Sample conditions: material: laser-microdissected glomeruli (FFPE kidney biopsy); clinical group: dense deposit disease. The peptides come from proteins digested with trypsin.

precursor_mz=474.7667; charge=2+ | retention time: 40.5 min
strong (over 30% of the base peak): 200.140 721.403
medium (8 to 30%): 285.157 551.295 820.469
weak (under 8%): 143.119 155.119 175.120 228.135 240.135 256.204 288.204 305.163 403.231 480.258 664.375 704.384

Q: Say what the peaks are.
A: {"y7": 721.403, "a2": 200.140, "y5": 551.295, "y8": 820.469, "b3": 285.157, "y4": 480.258, "y6": 664.375, "b2": 228.135, "y1": 175.120, "y2-NH3": 305.163}

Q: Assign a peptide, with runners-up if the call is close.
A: (+57.02)-AVGLAGTFR
Posterior probability: 0.85
Not ruled out: none close

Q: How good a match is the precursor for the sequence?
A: Using the theoretical m/z of 474.7667, one obtains an error of 0.0 ppm.

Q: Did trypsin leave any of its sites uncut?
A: No site was missed.

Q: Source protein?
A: Collagen alpha-1(XVIII) chain (COL18A1, P39060), residues 1610 to 1618.